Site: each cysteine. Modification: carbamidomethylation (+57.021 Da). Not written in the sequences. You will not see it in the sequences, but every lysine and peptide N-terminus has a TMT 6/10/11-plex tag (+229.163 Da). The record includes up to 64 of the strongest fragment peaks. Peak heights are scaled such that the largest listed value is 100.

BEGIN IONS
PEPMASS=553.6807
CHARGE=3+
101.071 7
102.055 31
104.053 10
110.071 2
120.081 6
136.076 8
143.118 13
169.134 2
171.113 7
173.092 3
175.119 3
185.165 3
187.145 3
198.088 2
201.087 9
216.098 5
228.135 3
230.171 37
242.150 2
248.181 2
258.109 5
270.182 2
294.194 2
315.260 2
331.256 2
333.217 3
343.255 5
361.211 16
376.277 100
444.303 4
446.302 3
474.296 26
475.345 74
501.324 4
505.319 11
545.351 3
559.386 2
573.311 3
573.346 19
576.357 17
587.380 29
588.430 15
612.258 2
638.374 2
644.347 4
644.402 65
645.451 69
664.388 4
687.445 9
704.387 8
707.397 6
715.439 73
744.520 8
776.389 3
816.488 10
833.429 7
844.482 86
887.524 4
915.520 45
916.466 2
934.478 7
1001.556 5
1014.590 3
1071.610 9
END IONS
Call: MLLGAEAVGLVK, confident
Modified residues: only the fixed ones
Calculated monoisotopic mass: 1658.0206 Da
Precursor mass error: -0.2 ppm
Explained intensity: 82%
Cleavages seen: 11 of 11
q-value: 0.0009
Order not shown by the fragments: none
Fragment assignments: 376.277 y1, 844.482 b6, 475.345 y2, 715.439 b5, 645.451 y4, 644.402 b4, 915.520 b7, 230.171 cleaved tag, 102.055 Imm-E, 587.380 b3, 474.296 b2, 361.211 b1, 588.430 y3, 143.118 int(LG-CO), 104.053 Imm-M, 816.488 a6, 1071.610 b9, 201.087 int(AE), 687.445 a5, 744.520 y5, 171.113 int(LG), 258.109 int(GAE), 887.524 a7, 228.135 int(AVG), 446.302 a2, 333.217 a1, 1014.590 b8, 173.092 int(AE-CO), 242.150 int(LGA), 559.386 a3, 270.182 int(VGL)

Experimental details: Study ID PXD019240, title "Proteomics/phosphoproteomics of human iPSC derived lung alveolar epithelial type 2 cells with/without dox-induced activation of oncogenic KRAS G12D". The biological material was derived from Homo sapiens. The sample: strain: iPSC line with NKX2-1 GFP and SFTPC tdTomato reporters; material: iPSC-derived alveolar epithelial type 2 cells; genotype: doxycycline-inducible KRAS G12D in AAVS1; extract: whole proteome; tmt mix: doxycycline vs vehicle. The digest was prepared with trypsin. The peptides were measured on Q Exactive HF-X. Fragment m/z values are singly charged equivalents where a charge could be assigned, and as recorded otherwise.